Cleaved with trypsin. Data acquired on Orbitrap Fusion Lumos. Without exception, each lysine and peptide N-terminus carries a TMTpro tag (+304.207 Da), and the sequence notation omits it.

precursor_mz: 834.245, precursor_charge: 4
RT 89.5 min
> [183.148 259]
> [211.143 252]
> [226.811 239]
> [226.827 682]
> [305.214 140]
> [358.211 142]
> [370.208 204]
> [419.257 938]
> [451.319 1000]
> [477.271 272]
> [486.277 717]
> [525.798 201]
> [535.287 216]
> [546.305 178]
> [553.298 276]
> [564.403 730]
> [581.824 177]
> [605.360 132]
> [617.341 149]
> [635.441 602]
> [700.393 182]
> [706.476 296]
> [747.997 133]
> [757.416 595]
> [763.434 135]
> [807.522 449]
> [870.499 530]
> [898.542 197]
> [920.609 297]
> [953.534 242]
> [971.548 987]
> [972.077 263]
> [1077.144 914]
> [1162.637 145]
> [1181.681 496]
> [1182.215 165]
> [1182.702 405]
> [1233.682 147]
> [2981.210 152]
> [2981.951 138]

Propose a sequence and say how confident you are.
NPPSGITPLPLFEGDKAALTAALK
How sure: confident
Other possibilities: n/a

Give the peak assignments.
451.319 is y1 +K, 564.403 is y2 +L, 635.441 is y3 +A, 706.476 is y4 +A, 807.522 is y5 +T, 920.609 is y6 +L, 747.997 is y9++ +KAA, 898.542 is y12++ +EGD, 972.077 is y13++ +F, 1077.144 is y15++ +PL, 1182.215 is y17++ +PL, 419.257 is b1 +N, 700.393 is b4 +PPS, 757.416 is b5 +G, 870.499 is b6 +I, 971.548 is b7 +T, 1181.681 is b9 +PL, 953.534 is b7-H2O, 183.148 is int(PL-CO), 211.143 is int(PL), 358.211 is int(PLF), 553.298 is int(PPSGIT), 605.360 is int(GDK), 305.214 is cleaved tag

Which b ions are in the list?
b1, b4, b5, b6, b7 and b9.

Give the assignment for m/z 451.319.
That's y1 at m/z 451.319, in other words the last residue (K), charge 1+.